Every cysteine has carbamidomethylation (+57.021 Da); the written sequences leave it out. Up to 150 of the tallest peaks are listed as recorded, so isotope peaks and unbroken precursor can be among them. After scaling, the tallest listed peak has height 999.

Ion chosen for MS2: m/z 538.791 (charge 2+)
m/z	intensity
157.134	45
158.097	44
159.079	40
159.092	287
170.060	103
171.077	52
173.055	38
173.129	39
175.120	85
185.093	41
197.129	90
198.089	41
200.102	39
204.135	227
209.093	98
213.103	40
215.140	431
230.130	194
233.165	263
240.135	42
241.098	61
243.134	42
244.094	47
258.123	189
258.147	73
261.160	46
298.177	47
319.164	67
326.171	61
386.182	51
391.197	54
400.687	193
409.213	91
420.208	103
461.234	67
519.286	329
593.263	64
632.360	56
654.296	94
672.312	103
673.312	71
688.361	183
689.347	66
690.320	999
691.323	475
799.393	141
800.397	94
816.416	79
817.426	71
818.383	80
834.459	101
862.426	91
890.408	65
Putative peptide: ELTTIVTDGK (90%)
Share of listed intensity explained: 23% | Cleavages seen: 6 of 9 | From protein: Uncharacterized protein (THAPSDRAFT_6610, B8C4T7) | Position in protein: 364-373 | Precursor neutral mass: 1075.567 Da | Order not fixed by the main ion series: E1-L2, G9-K10
Assigned peaks:
204.135 → y2
319.164 → y3
420.208 → y4
519.286 → y5
632.360 → y6
834.459 → y8
243.134 → b2
409.213 → y8-NH3(2+)
326.171 → b3-H2O
215.140 → a2

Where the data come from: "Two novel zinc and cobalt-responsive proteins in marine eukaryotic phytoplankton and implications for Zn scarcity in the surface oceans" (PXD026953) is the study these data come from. The sample: organism: Thalassiosira pseudonana; strain: CCMP1335; material: whole cells; treatment: cobalt added (no zinc); time: log phase; medium: EDTA-buffered trace metal seawater medium. Proteins were digested with trypsin. MS used: Q Exactive.